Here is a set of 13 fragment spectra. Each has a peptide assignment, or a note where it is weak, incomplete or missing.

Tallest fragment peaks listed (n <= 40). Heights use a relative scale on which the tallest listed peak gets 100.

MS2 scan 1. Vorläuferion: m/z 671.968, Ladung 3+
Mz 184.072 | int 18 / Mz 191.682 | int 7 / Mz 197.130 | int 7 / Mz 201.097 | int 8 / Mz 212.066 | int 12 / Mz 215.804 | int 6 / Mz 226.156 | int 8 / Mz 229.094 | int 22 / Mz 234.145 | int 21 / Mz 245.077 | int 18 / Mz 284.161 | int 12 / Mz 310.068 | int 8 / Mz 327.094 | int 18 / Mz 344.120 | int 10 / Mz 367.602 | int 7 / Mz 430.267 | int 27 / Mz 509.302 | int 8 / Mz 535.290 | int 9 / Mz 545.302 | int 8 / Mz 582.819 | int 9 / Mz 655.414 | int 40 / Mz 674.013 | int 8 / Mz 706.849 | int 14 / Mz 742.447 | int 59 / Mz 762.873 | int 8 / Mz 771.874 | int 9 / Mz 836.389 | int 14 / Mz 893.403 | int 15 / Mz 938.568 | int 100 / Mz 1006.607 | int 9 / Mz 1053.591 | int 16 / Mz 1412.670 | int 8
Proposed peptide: NNDEEDDEDPVSPKPVSK (confidence 99%)
Organism: Saccharomyces cerevisiae
Peak annotations: y2 = 234.145 | y4 = 430.267 | y6 = 655.414 | y7 = 742.447 | y9 = 938.568 | y10 = 1053.591 | y13 2+ = 706.849 | y16 2+ = 893.403 | b2 = 229.094 | b3 = 344.120 | y11-H2O 2+ = 582.819 | b2-NH3 = 212.066 | b3-NH3 = 327.094 | a2 = 201.097 | int. PV = 197.130 | int. PK = 226.156 | int. DE = 245.077 | int. PVS = 284.161

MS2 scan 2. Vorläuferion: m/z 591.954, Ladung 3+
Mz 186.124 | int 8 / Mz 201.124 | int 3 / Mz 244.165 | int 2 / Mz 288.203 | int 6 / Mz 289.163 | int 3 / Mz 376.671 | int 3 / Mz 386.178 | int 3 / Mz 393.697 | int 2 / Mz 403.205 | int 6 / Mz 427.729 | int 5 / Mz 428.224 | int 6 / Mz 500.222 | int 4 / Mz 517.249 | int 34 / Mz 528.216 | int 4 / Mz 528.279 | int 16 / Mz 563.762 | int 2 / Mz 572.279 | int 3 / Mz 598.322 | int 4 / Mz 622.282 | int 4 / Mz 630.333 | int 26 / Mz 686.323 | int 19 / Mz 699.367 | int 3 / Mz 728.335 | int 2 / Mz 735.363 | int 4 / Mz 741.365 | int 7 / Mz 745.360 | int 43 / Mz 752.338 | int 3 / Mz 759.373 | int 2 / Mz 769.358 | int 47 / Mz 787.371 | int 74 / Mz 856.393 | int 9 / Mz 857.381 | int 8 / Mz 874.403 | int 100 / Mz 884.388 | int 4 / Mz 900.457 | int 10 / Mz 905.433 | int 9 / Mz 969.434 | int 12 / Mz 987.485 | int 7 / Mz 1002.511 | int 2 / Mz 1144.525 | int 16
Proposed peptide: KGQNGSNTIEDINNNR (confidence 99%)
Organism: Saccharomyces cerevisiae
Peak annotations: y2 = 289.163 | y3 = 403.205 | y4 = 517.249 | y5 = 630.333 | y6 = 745.360 | y7 = 874.403 | y8 = 987.485 | b2 = 186.124 | b4 = 428.224 | b6 = 572.279 | b7 = 686.323 | b8 = 787.371 | b9 = 900.457 | b11 = 1144.525 | y3-NH3 = 386.178 | y4-NH3 = 500.222 | y6-NH3 = 728.335 | y7-H2O = 856.393 | y7-NH3 = 857.381 | b8-H2O = 769.358 | b11-H2O 2+ = 563.762 | a8 = 759.373

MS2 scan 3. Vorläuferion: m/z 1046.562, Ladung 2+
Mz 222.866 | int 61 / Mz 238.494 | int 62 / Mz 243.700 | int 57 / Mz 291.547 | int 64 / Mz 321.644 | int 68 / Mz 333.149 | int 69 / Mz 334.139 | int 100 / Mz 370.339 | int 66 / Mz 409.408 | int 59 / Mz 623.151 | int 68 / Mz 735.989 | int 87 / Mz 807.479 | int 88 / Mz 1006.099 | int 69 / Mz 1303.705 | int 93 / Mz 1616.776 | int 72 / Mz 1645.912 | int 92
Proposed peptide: DAFITQLESSITDAGVLALK (confidence 60%); alternatively anything else (confidence 40%)
Peak annotations: y13 = 1303.705 | y16 = 1645.912 | b3 = 334.139

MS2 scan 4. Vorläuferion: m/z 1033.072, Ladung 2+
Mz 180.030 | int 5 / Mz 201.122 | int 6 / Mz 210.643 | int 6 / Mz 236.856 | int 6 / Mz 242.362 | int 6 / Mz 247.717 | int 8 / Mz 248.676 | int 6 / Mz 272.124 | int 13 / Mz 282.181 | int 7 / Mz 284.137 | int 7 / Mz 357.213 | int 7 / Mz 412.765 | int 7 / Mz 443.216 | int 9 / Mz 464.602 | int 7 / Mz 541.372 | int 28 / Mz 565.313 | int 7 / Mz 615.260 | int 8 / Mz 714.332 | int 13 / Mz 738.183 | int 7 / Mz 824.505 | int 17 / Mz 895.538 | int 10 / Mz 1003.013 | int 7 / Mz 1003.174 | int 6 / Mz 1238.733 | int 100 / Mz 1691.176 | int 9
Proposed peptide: GDVVDDIIPVFAPWPALLK (confidence 90%)
Organism: Saccharomyces cerevisiae
Peak annotations: y5 = 541.372 | y7 = 824.505 | y8 = 895.538 | y11 = 1238.733 | b3 = 272.124 | b7 = 714.332 | int. PAL = 282.181 | int. VDDI = 443.216 | int. PWPAL = 565.313

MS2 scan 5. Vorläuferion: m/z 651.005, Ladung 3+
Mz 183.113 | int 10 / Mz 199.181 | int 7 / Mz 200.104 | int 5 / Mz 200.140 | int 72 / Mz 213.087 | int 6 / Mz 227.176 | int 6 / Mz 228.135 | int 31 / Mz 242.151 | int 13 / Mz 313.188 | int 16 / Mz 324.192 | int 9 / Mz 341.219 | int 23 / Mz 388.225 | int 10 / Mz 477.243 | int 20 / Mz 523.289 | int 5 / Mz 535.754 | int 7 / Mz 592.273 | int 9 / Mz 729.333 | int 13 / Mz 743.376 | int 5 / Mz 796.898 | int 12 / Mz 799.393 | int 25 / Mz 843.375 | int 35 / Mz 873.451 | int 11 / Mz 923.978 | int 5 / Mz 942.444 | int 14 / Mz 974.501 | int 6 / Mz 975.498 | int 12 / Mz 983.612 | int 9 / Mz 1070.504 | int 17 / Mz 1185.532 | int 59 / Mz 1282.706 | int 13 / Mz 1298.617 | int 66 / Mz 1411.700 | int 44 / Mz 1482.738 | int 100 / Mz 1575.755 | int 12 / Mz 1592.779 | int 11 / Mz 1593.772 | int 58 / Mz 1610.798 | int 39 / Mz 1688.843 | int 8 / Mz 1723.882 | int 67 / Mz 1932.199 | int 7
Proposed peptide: NLLQALLDQVNHDSTNR (confidence 99%)
Organism: Saccharomyces cerevisiae
Peak annotations: y4 = 477.243 | y5 = 592.273 | y6 = 729.333 | y7 = 843.375 | y8 = 942.444 | y9 = 1070.504 | y9 2+ = 535.754 | y10 = 1185.532 | y11 = 1298.617 | y12 = 1411.700 | y13 = 1482.738 | y14 = 1610.798 | y15 = 1723.882 | b2 = 228.135 | b3 = 341.219 | y14-H2O = 1592.779 | y14-NH3 = 1593.772 | y14-H2O 2+ = 796.898 | b3-NH3 = 324.192 | b5-NH3 = 523.289 | a2 = 200.140 | int. LL-CO = 199.181 | int. QA = 200.104 | int. LL = 227.176 | int. LQ = 242.151 | int. LQA = 313.188

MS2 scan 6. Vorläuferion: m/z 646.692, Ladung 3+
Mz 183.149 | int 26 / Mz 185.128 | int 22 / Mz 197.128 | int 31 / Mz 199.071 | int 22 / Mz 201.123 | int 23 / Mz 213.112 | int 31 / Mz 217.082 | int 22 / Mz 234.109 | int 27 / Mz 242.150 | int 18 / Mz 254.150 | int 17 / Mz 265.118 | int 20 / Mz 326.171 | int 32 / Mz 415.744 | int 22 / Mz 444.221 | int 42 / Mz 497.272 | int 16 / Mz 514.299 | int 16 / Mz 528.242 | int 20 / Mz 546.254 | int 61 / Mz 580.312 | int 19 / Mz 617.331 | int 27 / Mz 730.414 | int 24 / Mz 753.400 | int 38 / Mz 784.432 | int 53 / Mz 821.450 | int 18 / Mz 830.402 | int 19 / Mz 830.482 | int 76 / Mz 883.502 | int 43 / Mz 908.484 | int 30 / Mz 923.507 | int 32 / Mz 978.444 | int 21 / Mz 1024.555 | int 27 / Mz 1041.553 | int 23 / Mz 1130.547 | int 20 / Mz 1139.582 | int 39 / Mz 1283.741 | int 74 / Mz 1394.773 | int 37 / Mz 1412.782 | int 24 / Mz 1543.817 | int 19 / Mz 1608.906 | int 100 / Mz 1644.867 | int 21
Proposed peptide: ESLPVEPDLKPIMTQLK (confidence 90%)
Organism: Saccharomyces cerevisiae
Peak annotations: y7 = 830.482 | y7 2+ = 415.744 | y11 = 1283.741 | y12 = 1412.782 | y14 = 1608.906 | b2 = 217.082 | y12-H2O = 1394.773 | b2-H2O = 199.071 | int. PVE = 326.171

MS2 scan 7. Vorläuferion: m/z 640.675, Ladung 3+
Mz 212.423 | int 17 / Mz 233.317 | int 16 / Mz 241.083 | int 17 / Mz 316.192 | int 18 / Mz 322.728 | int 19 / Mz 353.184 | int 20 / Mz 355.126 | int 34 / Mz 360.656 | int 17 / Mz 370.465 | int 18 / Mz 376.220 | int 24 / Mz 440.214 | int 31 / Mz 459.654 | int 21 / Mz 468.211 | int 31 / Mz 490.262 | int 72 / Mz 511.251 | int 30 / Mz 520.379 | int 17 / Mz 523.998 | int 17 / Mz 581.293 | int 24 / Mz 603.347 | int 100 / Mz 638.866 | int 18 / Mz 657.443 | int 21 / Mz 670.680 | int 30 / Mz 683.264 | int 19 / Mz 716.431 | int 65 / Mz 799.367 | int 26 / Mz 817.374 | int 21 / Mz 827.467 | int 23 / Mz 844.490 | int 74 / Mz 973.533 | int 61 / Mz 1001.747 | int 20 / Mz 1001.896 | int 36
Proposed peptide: not identified

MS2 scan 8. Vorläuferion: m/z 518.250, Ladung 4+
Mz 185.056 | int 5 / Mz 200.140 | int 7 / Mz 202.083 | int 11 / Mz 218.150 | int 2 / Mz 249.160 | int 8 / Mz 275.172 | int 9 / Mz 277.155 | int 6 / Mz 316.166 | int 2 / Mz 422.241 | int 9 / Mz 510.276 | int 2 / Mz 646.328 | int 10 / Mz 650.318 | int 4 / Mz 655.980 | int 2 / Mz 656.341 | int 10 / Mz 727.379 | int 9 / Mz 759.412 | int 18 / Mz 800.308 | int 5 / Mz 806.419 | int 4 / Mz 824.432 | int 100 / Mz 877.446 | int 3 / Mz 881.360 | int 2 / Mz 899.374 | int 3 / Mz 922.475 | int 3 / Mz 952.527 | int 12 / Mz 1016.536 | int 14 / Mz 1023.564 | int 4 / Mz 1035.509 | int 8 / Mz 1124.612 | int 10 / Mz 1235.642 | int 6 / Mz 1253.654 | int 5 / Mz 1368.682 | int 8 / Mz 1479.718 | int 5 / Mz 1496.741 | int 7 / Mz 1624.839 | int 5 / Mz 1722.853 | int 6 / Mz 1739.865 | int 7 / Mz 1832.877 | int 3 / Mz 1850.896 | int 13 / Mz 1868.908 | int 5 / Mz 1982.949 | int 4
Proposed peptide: no peptide assigned

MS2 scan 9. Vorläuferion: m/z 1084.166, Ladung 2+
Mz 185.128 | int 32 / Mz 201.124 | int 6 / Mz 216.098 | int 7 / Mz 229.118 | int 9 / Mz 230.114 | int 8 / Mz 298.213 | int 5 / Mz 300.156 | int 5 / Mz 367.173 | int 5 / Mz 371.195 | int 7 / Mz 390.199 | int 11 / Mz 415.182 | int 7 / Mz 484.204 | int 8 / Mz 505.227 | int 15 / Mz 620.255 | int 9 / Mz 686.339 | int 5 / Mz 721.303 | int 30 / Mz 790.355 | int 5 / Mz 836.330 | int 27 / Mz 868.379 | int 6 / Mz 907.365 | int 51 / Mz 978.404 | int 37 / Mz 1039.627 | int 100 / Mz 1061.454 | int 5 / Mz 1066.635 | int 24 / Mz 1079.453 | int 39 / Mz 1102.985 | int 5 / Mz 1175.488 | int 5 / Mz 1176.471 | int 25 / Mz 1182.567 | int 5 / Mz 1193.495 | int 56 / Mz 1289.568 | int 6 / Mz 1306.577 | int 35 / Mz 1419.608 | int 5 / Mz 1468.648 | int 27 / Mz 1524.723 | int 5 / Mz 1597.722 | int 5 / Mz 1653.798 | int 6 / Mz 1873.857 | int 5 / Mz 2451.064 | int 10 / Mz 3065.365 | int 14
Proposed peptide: no confident match

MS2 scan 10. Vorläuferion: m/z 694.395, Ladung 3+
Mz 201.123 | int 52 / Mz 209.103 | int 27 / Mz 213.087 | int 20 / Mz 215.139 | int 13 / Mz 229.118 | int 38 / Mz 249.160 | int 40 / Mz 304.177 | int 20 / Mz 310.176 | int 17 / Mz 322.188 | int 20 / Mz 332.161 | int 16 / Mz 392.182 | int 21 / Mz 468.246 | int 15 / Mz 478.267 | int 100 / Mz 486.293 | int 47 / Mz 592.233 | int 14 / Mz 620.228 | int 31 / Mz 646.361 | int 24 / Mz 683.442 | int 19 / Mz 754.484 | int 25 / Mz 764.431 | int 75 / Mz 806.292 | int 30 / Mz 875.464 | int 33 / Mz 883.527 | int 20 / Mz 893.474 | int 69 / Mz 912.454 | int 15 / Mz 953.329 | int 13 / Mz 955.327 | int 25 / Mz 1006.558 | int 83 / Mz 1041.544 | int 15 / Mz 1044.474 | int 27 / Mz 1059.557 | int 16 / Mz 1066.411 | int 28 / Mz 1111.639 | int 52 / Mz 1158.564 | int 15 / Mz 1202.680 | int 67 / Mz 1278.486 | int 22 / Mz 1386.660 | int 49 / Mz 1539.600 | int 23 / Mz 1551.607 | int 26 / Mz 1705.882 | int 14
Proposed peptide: no reliable match

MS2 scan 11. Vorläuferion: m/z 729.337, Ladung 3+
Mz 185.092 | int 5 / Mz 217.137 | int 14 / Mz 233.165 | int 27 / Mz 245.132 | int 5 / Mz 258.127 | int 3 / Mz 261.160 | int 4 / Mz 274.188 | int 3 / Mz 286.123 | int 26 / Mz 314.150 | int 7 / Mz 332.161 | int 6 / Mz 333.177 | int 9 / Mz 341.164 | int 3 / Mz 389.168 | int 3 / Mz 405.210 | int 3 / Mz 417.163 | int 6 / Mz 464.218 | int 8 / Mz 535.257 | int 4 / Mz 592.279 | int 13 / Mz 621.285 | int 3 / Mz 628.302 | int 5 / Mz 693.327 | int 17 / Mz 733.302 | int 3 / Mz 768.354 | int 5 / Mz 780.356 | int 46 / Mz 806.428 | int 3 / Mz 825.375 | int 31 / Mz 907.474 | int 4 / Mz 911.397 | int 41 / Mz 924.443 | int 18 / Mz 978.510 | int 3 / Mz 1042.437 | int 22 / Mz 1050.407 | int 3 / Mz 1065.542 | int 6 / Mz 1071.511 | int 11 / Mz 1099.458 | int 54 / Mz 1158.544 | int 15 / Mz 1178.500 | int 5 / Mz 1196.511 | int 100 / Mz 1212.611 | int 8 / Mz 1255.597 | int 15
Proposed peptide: no confident match

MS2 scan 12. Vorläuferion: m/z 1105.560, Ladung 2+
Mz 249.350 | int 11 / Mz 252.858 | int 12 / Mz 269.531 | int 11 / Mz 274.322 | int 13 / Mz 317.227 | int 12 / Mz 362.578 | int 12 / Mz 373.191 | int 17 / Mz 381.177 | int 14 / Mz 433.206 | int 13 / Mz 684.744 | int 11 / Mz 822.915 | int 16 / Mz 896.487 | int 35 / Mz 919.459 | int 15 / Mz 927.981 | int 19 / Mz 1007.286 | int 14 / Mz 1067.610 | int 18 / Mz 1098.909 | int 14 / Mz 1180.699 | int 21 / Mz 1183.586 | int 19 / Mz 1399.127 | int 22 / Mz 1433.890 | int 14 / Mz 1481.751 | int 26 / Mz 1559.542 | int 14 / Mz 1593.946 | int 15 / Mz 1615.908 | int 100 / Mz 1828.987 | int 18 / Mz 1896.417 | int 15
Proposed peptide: not identified

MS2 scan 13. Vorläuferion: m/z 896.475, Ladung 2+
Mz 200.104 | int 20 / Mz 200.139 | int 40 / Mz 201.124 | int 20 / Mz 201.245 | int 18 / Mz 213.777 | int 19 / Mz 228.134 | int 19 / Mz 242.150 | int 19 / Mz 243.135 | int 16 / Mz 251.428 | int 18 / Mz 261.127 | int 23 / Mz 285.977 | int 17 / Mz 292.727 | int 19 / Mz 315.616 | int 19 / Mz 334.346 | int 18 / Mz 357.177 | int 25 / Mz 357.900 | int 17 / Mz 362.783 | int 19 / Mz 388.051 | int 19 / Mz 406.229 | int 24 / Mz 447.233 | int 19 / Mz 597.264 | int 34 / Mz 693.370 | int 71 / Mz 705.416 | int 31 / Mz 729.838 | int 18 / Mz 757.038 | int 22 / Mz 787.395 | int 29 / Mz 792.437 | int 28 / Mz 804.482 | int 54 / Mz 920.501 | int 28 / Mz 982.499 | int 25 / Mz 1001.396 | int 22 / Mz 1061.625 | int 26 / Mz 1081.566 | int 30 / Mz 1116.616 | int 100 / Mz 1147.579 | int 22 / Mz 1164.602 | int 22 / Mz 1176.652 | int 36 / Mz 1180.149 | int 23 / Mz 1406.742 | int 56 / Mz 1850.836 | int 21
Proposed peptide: unknown

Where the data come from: The sample was sourced from Saccharomyces cerevisiae. The study asks whether structural motifs in yeast nucleoporins drive co-translational assembly of nuclear pore subcomplexes. Quantitative mass spectrometry of StrepII-tagged Nsp1 pull-downs compared complex composition between Nup57 wild-type and Nup57 mutant strains (alpha-beta domain deletion and CCS1 chimeras with Nup82). The protease here was trypsin. The instrument was Orbitrap Fusion Lumos. Where isotope peaks gave a fragment's charge, it was converted to its singly charged m/z.